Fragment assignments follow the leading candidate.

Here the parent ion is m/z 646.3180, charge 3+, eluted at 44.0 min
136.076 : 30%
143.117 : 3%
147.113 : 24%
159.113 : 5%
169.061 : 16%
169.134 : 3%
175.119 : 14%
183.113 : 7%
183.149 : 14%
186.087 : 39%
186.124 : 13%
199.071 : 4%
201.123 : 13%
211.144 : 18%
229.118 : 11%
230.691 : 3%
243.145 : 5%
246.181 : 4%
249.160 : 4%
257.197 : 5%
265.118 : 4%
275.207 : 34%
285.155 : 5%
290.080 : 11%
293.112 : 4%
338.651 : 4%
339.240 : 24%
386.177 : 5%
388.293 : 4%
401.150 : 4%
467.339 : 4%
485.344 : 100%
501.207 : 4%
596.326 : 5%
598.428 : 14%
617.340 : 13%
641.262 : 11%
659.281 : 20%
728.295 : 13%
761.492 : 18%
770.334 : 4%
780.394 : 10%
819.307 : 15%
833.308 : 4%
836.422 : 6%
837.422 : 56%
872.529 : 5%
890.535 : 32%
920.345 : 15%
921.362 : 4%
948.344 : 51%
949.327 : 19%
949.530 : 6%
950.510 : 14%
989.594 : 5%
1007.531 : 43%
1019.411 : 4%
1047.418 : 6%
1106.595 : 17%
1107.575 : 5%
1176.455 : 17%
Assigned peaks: 147.11 -> y1 +K | 275.21 -> y2 +K | 388.29 -> y3 +I | 485.34 -> y4 +P | 598.43 -> y5 +I | 761.49 -> y6 +Y | 890.54 -> y7 +E | 989.59 -> y8 +V | 386.18 -> b3 +DNR | 501.21 -> b4 +D | 659.28 -> b6 +GT | 819.31 -> b7 +C(cam) | 948.34 -> b8 +E | 1047.42 -> b9 +V | 1176.46 -> b10 +E | 257.20 -> y2-H2O | 872.53 -> y7-H2O | 641.26 -> b6-H2O | 401.15 -> b7-H2O++ | 183.15 -> int(IP-CO) | 201.12 -> int(EV-CO) | 211.14 -> int(IP) | 229.12 -> int(EV) | 265.12 -> int(EY-CO) | 290.08 -> int(C(cam)E) | 293.11 -> int(EY) | 339.24 -> int(PIK) | 136.08 -> Imm-Y
Potential peptides:
* DNRDGTC(cam)EVEYIPIKK (0.99)
Mods: carbamidomethylation on C7
Theoretical neutral mass: 1935.9360 Da
Matched intensity: 57%
Bonds covered: 12 of 15
Organism: Dreissena polymorpha
Order not shown by the fragments: D1-R3, G5-T6

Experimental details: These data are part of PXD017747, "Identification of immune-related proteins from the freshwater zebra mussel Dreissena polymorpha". Sample origin: Dreissena polymorpha. Proteolysis: trypsin. Spectrometer: Q Exactive HF.